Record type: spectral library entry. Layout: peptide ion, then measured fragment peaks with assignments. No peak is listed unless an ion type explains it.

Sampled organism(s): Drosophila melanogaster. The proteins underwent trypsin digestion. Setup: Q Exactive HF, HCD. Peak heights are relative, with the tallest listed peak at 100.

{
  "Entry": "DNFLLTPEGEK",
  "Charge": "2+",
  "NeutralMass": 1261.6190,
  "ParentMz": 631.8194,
  "mz_values": [120.081, 129.103, 147.114, 202.083, 212.067, 230.077, 333.178, 349.150, 377.145, 473.201, 490.231, 559.271, 642.315, 660.322, 755.383, 773.405, 886.483, 1033.554],
  "intensity_values": [100, 8, 20, 16, 9, 93, 10, 12, 47, 7, 9, 76, 8, 65, 12, 69, 47, 11],
  "assignment": ["imm F", "y1-H2O", "y1", "a2", "b2-H2O", "b2", "y3", "a3", "b3", "b4-NH3", "b4", "y5", "y6-H2O", "y6", "y7-H2O", "y7", "y8", "y9"]
}
Confidence: secure